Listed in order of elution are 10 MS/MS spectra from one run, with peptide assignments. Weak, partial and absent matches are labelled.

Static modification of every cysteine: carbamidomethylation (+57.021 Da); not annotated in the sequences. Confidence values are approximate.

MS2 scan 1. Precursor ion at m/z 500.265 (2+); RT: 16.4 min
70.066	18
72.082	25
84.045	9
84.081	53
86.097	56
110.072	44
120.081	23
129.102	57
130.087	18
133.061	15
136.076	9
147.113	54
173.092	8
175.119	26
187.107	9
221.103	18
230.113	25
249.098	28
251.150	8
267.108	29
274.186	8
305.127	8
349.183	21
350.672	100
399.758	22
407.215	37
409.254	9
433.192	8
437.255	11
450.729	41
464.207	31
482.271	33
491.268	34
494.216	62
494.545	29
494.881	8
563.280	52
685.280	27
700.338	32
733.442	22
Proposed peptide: VSLHVDSSR 0.98
Explained peaks:
70.066	18	none
72.082	25	Imm-V
84.045	9	none
84.081	53	none
86.097	56	Imm-L/I
110.072	44	Imm-H
120.081	23	none
129.102	57	none
130.087	18	none
133.061	15	none
136.076	9	none
147.113	54	none
173.092	8	none
175.119	26	y1
187.107	9	b2
221.103	18	none
230.113	25	none
249.098	28	none
251.150	8	int(LH)
267.108	29	none
274.186	8	none
305.127	8	none
349.183	21	y3
350.672	100	y6^2+
399.758	22	none
407.215	37	y7^2+
409.254	9	a4
433.192	8	none
437.255	11	b4
450.729	41	y8^2+
464.207	31	y4
482.271	33	none
491.268	34	none
494.216	62	none
494.545	29	none
494.881	8	none
563.280	52	y5
685.280	27	none
700.338	32	y6
733.442	22	none

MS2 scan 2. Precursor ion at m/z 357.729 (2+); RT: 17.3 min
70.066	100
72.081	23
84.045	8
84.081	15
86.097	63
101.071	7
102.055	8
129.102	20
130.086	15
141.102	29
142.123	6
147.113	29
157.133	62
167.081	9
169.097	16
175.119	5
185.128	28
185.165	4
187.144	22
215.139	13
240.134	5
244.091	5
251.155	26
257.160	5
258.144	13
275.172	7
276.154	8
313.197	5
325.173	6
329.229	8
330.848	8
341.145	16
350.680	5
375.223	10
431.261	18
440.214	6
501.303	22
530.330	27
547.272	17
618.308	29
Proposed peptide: ALVGVQK 0.75
Explained peaks:
70.066	100	none
72.081	23	Imm-V
84.045	8	Imm-Q-17
84.081	15	Imm-K-17
86.097	63	Imm-L/I
101.071	7	Imm-Q
102.055	8	none
129.102	20	y1-18
130.086	15	y1-17
141.102	29	none
142.123	6	none
147.113	29	y1
157.133	62	a2
167.081	9	none
169.097	16	none
175.119	5	none
185.128	28	b2
185.165	4	none
187.144	22	none
215.139	13	none
240.134	5	none
244.091	5	none
251.155	26	none
257.160	5	y2-18
258.144	13	y2-17
275.172	7	y2
276.154	8	none
313.197	5	none
325.173	6	none
329.229	8	none
330.848	8	none
341.145	16	none
350.680	5	none
375.223	10	none
431.261	18	y4
440.214	6	none
501.303	22	none
530.330	27	y5
547.272	17	none
618.308	29	none

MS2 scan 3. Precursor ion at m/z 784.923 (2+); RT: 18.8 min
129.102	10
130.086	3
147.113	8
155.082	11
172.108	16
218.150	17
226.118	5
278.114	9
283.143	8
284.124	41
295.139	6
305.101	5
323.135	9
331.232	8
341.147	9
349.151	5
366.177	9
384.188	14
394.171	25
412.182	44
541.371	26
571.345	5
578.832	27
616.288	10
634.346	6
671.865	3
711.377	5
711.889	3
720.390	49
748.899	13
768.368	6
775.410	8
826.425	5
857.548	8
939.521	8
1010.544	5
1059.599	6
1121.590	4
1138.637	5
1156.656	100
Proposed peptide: no peptide assigned

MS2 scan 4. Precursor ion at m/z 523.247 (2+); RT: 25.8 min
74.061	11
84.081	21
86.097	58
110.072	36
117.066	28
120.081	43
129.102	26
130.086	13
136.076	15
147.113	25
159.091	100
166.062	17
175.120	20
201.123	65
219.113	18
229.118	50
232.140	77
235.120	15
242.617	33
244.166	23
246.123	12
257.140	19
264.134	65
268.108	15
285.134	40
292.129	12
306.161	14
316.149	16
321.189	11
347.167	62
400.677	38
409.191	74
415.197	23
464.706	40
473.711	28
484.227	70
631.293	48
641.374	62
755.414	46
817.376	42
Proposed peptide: no confident match

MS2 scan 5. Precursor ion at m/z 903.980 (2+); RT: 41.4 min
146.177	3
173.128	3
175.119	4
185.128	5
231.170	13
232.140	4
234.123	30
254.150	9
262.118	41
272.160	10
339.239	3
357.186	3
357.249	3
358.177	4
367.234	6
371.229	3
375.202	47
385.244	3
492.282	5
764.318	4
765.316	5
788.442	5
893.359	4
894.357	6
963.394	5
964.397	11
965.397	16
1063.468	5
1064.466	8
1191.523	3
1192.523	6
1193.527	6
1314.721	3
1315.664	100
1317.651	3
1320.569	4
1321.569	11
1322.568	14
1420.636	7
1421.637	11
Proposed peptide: none found

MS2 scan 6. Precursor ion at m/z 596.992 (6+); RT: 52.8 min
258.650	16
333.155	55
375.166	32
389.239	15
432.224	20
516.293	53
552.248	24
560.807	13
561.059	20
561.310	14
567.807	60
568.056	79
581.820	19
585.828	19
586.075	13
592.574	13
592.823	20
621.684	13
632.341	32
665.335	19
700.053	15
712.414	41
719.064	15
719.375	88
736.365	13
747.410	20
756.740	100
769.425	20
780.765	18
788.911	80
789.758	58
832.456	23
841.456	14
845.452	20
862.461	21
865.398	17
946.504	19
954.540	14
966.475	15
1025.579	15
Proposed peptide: no confident match

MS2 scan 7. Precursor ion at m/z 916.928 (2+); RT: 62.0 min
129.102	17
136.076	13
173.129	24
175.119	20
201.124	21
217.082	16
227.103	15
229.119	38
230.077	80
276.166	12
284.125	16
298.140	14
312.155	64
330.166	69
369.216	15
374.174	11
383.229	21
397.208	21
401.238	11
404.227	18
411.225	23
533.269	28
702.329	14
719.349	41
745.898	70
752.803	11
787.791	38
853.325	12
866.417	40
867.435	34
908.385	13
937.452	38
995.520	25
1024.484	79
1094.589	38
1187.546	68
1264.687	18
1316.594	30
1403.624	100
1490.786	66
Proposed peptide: no reliable match

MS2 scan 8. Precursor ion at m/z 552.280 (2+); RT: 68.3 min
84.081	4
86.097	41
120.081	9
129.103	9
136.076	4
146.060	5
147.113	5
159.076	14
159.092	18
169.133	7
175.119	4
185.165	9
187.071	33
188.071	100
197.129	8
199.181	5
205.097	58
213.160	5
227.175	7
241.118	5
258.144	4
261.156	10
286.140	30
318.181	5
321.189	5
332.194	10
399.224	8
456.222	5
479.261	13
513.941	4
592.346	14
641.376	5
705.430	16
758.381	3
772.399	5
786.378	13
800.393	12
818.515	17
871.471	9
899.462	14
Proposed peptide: VPPGGFSSGLW 0.65
Explained peaks:
84.081	4	none
86.097	41	Imm-L/I
120.081	9	Imm-F
129.103	9	none
136.076	4	none
146.060	5	none
147.113	5	none
159.076	14	none
159.092	18	Imm-W
169.133	7	a2
175.119	4	none
185.165	9	none
187.071	33	none
188.071	100	none
197.129	8	b2
199.181	5	none
205.097	58	y1
213.160	5	none
227.175	7	none
241.118	5	none
258.144	4	int(SGL)
261.156	10	none
286.140	30	none
318.181	5	y2
321.189	5	none
332.194	10	none
399.224	8	none
456.222	5	int(PPGGF)
479.261	13	none
513.941	4	none
592.346	14	none
641.376	5	none
705.430	16	none
758.381	3	a9
772.399	5	none
786.378	13	b9
800.393	12	none
818.515	17	none
871.471	9	a10
899.462	14	b10
Likely interfering peptide: DAVLLIFANK, charge 2, m/z 552.33; its peaks: y1 = 147.113, b2 = 187.071, y2 = 261.156, b3 = 286.140, y3 = 332.194, b4 = 399.224, y4 = 479.261, y5 = 592.346, y6 = 705.430, y7 = 818.515

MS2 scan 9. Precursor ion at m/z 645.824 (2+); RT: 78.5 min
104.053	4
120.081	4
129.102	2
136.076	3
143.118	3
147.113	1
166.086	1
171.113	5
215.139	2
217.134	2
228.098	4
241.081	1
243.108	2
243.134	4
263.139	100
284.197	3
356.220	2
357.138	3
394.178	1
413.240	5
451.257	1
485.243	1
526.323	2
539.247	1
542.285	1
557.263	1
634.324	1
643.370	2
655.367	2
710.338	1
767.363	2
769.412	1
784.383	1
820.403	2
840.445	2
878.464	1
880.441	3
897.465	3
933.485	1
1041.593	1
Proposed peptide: no confident match

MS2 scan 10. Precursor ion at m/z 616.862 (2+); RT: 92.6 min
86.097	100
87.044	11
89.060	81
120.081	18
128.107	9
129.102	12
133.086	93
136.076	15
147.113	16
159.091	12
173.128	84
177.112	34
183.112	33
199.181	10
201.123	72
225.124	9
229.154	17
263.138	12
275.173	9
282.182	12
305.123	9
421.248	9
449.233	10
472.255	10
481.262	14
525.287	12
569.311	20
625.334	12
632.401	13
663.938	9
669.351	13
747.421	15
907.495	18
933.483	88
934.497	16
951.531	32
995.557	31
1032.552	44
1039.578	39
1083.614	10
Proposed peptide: unknown

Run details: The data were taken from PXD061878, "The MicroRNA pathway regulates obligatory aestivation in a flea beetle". The sample under study is from Psylliodes chrysocephalus. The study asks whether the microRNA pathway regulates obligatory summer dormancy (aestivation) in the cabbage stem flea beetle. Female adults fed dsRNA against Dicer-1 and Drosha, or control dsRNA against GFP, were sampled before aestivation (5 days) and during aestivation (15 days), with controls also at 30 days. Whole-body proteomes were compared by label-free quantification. Experimental condition: material: whole body, adult females (pool of 4). Digestion was done with trypsin. These are HCD spectra acquired on Q Exactive.